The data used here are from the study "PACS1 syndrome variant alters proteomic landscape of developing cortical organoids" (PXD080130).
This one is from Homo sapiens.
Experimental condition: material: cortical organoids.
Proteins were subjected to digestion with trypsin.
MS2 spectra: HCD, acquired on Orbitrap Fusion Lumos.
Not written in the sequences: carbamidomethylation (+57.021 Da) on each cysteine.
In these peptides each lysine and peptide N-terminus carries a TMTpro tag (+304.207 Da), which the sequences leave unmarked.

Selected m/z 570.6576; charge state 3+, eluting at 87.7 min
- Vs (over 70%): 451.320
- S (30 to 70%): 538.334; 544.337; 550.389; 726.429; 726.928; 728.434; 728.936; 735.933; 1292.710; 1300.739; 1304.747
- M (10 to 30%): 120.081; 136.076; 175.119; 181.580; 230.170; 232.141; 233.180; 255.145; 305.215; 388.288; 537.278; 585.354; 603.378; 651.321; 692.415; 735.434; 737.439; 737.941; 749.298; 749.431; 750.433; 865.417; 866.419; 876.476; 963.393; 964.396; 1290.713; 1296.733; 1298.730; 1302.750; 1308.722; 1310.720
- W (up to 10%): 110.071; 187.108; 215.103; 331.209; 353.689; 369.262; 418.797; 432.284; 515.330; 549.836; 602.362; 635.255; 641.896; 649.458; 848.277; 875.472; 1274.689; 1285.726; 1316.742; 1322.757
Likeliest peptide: KGS[Phospho]FSALVGR, probable
Modifications: phosphorylation on S3
Calculated mass: 1708.9523 Da
Mass error: -0.7 ppm
Backbone bonds with an ion: 7 of 9
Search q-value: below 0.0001
Source protein: Cullin-4A (CUL4A, Q13619)
Residues: 8-17
Measured neutral mass: 1708.951 Da
Residues the ladder does not order: G2-S3, A6-L7
Fragment ions:
imm F	120.08
y1	175.12
y2	232.14
cleaved tag	305.22
y3	331.21
b1++	369.26
b3-H3PO4++	432.28
y5	515.33
y6	602.36
y7	749.43
y9-H3PO4	875.47